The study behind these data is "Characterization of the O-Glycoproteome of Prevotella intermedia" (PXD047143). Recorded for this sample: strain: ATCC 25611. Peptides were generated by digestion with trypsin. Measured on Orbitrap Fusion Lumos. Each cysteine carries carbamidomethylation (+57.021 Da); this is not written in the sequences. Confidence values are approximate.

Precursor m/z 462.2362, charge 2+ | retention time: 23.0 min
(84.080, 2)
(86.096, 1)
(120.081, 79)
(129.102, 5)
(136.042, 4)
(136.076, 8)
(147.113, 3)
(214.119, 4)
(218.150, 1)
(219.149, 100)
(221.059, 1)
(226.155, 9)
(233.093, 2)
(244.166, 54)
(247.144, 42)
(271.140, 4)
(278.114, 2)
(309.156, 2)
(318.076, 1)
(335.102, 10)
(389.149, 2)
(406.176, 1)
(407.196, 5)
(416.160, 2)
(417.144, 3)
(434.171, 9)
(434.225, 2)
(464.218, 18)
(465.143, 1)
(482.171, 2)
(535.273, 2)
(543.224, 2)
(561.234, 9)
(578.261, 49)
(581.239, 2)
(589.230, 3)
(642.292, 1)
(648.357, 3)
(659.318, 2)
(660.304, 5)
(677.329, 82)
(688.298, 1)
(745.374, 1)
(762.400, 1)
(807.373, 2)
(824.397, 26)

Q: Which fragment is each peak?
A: [(147.113, "y1 +K"), (244.166, "y2 +P"), (407.196, "y3 +M[Dioxidation]"), (464.218, "y4 +G"), (578.261, "y5 +N"), (677.329, "y6 +V"), (824.397, "y7 +F"), (247.144, "b2 +VF"), (129.102, "y1-H2O"), (226.155, "y2-H2O"), (561.234, "y5-NH3"), (660.304, "y6-NH3"), (807.373, "y7-NH3"), (219.149, "a2"), (214.119, "internal-VN"), (221.059, "internal-GM[Dioxidation]"), (271.140, "internal-VNG"), (335.102, "internal-NGM[Dioxidation]"), (434.171, "internal-VNGM[Dioxidation]"), (84.080, "immonium K-NH3"), (120.081, "immonium F")]

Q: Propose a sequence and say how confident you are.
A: VFVNGM[Dioxidation]PK
Confidence in the match: 90%

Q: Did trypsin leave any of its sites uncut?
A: The peptide contains none.

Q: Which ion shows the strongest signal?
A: Ion a2 is the peak at m/z 219.149: the first 2 residues (VF), charge 1+, minus CO.